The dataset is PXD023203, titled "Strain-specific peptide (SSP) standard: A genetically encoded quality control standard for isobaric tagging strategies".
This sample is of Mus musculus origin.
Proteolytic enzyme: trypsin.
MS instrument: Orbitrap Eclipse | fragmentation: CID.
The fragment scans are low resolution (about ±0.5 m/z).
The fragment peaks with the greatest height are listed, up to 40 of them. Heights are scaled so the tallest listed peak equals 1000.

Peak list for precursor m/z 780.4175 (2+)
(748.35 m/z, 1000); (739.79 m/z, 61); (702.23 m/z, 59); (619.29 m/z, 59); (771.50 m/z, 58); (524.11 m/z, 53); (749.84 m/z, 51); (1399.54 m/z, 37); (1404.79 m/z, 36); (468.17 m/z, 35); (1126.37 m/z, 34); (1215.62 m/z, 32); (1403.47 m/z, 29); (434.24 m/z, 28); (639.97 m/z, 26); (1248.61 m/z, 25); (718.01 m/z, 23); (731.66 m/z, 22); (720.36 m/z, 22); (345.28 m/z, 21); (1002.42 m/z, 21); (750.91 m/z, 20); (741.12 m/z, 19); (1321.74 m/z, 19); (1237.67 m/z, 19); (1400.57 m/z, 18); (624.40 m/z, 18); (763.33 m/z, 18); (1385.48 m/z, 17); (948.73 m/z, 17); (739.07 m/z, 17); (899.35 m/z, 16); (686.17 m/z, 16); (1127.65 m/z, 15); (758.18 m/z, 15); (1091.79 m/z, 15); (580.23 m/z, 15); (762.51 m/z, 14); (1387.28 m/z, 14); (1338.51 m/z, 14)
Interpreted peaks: {"y10": 1126.37, "b1": 434.24, "b7": 1002.42, "b9": 1248.61, "p-18^2": 771.50}
ID: [TMTpro]-ENLGQGVM[Oxidation]VHR
Conf.: 0.90
Calculated mass: 1558.8211 Da
Precursor mass error: -0.4 ppm
Matched intensity: 8%
Backbone bonds with an ion: 3 of 10
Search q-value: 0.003
From protein: Epoxide hydrolase 1 (Ephx1, Q9D379)
Order not fixed by the main ion series: N2-V7, M8-V9, H10-R11